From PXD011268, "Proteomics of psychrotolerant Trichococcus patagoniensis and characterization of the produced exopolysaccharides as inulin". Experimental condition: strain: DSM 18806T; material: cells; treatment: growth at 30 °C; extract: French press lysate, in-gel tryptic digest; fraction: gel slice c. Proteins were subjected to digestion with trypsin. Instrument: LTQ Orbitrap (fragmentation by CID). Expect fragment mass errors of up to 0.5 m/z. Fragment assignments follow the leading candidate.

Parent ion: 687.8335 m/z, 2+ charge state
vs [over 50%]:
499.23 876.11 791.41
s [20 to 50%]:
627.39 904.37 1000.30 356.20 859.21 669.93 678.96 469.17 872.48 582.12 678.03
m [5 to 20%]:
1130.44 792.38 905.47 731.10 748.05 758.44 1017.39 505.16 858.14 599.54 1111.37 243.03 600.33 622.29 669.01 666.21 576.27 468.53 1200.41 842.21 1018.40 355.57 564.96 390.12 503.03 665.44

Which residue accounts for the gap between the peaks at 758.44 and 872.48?
gap=114.04; residue=asparagine (N); residue mass=114.04

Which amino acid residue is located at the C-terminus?
Arginine (R).

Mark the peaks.
y4 at 499.23 | y5 +Q at 627.39 | y6 +M at 758.44 | y7 +N at 872.48 | y8 +Q at 1000.30 | y11^2 +SGV at 622.29 | b5 at 503.03 | b7 +NM at 748.05 | b8 +Q at 876.11 | b11 +PNL at 1200.41 | b7-17 at 731.10 | b8-17 at 859.21 | precursor-18^2 at 678.96

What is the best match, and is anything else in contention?
MSGVQNMQPNLR
Chance of being right: 99%
Alternatives: none close

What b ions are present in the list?
b5, b7, b8 and b11.

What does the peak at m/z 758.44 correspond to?
That peak, m/z 758.44, is y6: the last 6 residues (MQPNLR), charge 1+.

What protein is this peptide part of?
L-ascorbate 6-phosphate lactonase (C8U37_11529, A0A2T5IGN2), residues 85 to 96.

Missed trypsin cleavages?
No site was missed.